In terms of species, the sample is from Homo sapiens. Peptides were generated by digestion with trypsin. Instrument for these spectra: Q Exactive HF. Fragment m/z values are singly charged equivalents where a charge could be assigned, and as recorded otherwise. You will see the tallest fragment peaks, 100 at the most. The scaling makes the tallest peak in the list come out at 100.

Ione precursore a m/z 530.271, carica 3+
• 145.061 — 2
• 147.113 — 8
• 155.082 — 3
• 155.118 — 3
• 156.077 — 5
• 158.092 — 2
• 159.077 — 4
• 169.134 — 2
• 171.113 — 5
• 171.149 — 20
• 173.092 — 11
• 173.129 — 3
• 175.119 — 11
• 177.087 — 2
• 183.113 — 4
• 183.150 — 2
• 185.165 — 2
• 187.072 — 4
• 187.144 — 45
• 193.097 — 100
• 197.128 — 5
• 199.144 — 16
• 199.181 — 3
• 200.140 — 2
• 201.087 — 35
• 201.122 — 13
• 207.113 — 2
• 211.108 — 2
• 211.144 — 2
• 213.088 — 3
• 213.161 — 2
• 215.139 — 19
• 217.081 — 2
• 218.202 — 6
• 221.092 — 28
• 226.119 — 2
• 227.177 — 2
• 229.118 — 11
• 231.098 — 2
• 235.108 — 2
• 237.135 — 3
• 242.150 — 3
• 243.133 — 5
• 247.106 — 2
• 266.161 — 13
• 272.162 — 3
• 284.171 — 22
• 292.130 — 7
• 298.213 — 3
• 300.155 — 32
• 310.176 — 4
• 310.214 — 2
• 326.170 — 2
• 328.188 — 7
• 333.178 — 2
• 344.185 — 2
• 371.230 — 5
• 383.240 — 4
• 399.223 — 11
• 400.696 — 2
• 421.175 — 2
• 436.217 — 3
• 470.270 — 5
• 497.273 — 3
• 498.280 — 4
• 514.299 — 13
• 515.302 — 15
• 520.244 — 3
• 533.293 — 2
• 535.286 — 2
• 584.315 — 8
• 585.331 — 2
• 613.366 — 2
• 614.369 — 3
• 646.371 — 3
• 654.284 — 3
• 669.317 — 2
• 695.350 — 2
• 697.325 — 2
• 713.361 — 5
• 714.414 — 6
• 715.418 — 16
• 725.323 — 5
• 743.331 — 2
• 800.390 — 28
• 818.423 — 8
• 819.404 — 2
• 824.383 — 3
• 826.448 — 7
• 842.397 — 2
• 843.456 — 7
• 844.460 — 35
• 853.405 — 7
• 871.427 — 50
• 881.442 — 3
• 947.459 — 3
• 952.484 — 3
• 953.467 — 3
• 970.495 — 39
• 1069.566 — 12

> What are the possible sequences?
{"GYAEVVVASENSVHK": "99%"}

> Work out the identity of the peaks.
147.113 [y1+]; 159.077 [int AS]; 171.113 [int VA]; 171.149 [int VV-CO]; 173.092 [int AE-CO]; 193.097 [a2+]; 199.144 [int VV]; 201.087 [int AE]; 201.122 [int EV-CO]; 207.113 [int YA-CO]; 211.108 [int EV-H2O]; 217.081 [int SE]; 221.092 [b2+]; 229.118 [int EV]; 235.108 [int YA]; 237.135 [int VH]; 266.161 [y2-H2O+]; 284.171 [y2+]; 292.130 [b3+]; 298.213 [int VVV]; 300.155 [int AEV]; 310.176 [int EVV-H2O]; 328.188 [int EVV]; 383.240 [y3+]; 399.223 [int AEVV]; 400.696 [y7++]; 421.175 [b4+]; 436.217 [y8++]; 470.270 [y4+]; 520.244 [b5+]; 535.286 [y10++]; 584.315 [y5+]; 695.350 [y6-H2O+]; 713.361 [y6+]; 800.390 [y7+]; 871.427 [y8+]; 952.484 [y9-H2O+]; 953.467 [y9-NH3+]; 970.495 [y9+]; 1069.566 [y10+]

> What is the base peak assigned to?
The annotation at m/z 193.097 is a2+, which stands for the first 2 residues (GY), charge 1+, minus CO.

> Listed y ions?
y1, y2, y3, y4, y5, y6, y7, y8, y9 and y10.

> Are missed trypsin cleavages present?
No missed sites.

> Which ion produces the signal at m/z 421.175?
The signal at m/z 421.175 corresponds to b4+, namely the first 4 residues (GYAE), charge 1+.